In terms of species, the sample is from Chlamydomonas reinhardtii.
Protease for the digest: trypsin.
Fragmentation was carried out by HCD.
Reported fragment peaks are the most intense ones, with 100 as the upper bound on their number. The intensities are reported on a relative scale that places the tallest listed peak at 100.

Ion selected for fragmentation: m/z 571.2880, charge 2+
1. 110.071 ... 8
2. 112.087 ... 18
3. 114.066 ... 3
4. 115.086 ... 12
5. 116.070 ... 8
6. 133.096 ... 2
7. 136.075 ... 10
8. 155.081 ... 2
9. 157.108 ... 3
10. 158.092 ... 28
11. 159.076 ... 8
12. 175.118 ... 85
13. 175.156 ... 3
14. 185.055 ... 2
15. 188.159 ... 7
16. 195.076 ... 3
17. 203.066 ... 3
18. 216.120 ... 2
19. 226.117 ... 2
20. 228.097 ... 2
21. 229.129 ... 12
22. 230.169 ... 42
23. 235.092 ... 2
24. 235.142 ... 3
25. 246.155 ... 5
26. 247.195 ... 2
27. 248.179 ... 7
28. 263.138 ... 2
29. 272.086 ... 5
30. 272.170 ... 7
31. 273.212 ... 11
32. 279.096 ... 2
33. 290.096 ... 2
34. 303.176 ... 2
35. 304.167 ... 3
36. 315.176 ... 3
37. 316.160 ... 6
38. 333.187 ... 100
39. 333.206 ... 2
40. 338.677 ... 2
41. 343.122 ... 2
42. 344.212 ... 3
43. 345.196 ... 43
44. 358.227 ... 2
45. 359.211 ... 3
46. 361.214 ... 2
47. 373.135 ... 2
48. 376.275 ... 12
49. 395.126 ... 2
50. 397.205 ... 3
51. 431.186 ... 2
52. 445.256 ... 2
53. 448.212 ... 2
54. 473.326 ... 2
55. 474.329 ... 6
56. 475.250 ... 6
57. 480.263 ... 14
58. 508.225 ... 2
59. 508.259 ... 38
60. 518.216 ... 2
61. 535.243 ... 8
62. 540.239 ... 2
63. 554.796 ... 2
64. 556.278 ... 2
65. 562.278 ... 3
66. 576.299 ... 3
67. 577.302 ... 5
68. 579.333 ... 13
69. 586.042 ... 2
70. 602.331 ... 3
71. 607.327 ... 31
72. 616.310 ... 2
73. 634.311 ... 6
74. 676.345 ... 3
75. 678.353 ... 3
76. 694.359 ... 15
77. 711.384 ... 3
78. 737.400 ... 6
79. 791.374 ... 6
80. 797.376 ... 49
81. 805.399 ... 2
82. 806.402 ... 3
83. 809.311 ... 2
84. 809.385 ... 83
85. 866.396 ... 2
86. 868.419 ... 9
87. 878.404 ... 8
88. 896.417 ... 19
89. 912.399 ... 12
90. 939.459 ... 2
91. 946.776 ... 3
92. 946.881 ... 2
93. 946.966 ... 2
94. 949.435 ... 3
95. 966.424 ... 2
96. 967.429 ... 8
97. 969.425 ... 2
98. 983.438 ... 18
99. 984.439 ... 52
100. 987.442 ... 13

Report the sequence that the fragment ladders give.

At charge 2+, a precursor m/z of 571.2880 gives a neutral mass of 1140.561 Da.

y series, reading in from the C-terminus, initial value water plus a proton (19.018):
y1 175.118: +156.100 = R
y2 246.155: +71.037 = A
y3 333.187: +87.032 = S
y4 448.212: +115.025 = D
y5 535.243: +87.031 = S
y6 634.311: +99.068 = V
y7 797.376: +163.065 = Y
From the last y ion up to MH+: 344.19 = D with the terminal +229.16

b fragments, read from the N-terminus, starting with one proton (1.007):
b1 345.196: +344.189 = D with the terminal +229.16
b2 508.259: +163.063 = Y
b3 607.327: +99.068 = V
b4 694.359: +87.032 = S
b5 809.385: +115.026 = D
b6 896.417: +87.032 = S
MH+ less water exceeds the last b ion by 227.14, corresponding to a gap that could be A + R, or L/I + N, or Q + V

[+229.1629]-DYVSDSAR matches; calculated mass 1140.561 Da.

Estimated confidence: firm
Fragment assignments:
ion	m/z
immonium R-17	112.087
immonium Y	136.075
y1-18	157.108
y1-17	158.092
internal SA	159.076
y1	175.118
internal SD-18	185.055
internal SD	203.066
y2-17	229.129
intact tag	230.169
internal YV-28	235.142
y2	246.155
internal YV	263.138
internal SDS-18	272.086
internal SDS	290.096
y3-18	315.176
y3-17	316.160
y3	333.187
b1	345.196
y4-17	431.186
y4	448.212
a2	480.263
b2	508.259
y5-17	518.216
y5	535.243
parent-18(2+)	562.278
a3	579.333
b3	607.327
y6	634.311
b4-18	676.345
b4	694.359
b5-18	791.374
y7	797.376
b5	809.385
a6	868.419
b6-18	878.404
b6	896.417
b7-18	949.435